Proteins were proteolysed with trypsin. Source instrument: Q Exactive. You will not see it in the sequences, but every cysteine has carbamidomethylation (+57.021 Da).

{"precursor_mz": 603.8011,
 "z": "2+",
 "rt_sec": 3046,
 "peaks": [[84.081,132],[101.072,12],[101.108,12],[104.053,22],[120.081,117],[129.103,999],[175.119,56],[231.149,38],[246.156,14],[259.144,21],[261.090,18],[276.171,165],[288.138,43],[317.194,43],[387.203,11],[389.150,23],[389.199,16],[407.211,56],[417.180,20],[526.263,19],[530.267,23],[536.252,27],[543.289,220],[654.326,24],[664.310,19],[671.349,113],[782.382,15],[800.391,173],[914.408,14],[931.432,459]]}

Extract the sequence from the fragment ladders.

Precursor: m/z 603.8011; charge: 2+; neutral mass: 1205.588 Da.

Starting from water plus a proton (19.018), the y series reads from the C-terminus:
y1 175.119: +156.101 = R
y2 246.156: +71.037 = A
y3 317.194: +71.038 = A
y5 543.289: +226.095 = a gap (could be E + P, in either order)
y6 671.349: +128.060 = Q
y7 800.391: +129.042 = E
y8 931.432: +131.041 = M
Subtracting the last y ion from MH+: 275.16 = a gap (could be F + K, in either order)

Start at 1.007 (a proton) and follow the b series from the N-terminus:
b2 276.171: +275.164 = a gap (could be F + K, in either order)
b3 407.211: +131.040 = M
b4 536.252: +129.041 = E
b5 664.310: +128.058 = Q

These steps get as far as <gap 275.164>MEQ<gap 226.095>AAR, leaving the gaps open.

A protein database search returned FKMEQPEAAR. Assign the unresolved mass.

FK accounts for the 275.164 gap (calc. 275.163).
PE accounts for the 226.095 gap (calc. 226.095).
The peptide's calculated mass is 1205.586 Da.

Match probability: 99%
Explained peaks: 84.081 = imm. K-NH3, 101.072 = imm. Q, 101.108 = imm. K, 104.053 = imm. M, 120.081 = imm. F, 175.119 = y1, 246.156 = y2, 259.144 = b2-NH3, 261.090 = internal ME, 276.171 = b2, 317.194 = y3, 389.150 = internal MEQ, 389.199 = b3-H2O, 407.211 = b3, 526.263 = y5-NH3, 530.267 = y9^2+, 536.252 = b4, 543.289 = y5, 654.326 = y6-NH3, 664.310 = b5, 671.349 = y6, 782.382 = y7-H2O, 800.391 = y7, 914.408 = y8-NH3, 931.432 = y8